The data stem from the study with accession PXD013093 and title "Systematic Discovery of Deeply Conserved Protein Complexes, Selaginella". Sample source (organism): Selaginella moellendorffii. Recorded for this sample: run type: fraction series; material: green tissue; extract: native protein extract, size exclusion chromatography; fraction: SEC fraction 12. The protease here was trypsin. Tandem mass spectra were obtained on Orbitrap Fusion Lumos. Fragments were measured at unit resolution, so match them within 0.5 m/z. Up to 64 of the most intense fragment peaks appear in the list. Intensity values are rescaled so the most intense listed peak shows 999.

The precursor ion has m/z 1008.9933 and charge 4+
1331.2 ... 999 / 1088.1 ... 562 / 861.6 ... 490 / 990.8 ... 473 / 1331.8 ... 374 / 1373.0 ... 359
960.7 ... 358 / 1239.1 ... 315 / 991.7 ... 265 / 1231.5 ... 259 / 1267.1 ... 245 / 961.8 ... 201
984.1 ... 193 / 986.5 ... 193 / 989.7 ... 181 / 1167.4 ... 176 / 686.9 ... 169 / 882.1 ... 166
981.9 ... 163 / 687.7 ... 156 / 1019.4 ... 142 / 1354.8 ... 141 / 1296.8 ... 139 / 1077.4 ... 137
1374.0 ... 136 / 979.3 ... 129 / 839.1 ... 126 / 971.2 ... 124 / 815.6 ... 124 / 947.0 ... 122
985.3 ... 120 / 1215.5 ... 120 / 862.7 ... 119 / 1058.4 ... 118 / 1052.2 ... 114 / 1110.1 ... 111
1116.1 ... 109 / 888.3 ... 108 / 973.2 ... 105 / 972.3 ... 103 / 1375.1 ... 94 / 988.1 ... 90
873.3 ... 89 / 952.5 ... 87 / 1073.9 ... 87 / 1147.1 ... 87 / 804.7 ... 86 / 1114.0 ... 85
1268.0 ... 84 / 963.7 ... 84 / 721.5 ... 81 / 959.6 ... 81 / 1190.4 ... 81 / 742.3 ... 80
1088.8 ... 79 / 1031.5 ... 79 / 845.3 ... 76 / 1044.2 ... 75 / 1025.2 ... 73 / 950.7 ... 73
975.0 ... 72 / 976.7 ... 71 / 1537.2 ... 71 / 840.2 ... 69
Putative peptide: GVSTTLDGEETKQ(deam)EAAKDEALGTEAQPDTVVGVEEGATAK, 0.45 or GVSTTLDGEETKQEAAKDEALGTEAQPDTVVGVEEGATAK via the M+1 peak, 0.30
The 1 Da shift has two readings: isotope or deamidation.
Marked peaks (best match): 1331.2 -> b26^2+, 1088.1 -> b21^2+, 861.6 -> y9, 1373.0 -> y14, 960.7 -> y10, 1239.1 -> b37^3+, 961.8 -> y10 isotope, 989.7 -> b10, 1167.4 -> b23^2+, 1354.8 -> y14-18, 1374.0 -> y14 isotope, 862.7 -> y9 isotope, 804.7 -> y8, 1031.5 -> b20^2+, 845.3 -> b25^3+, 1537.2 -> b30^2+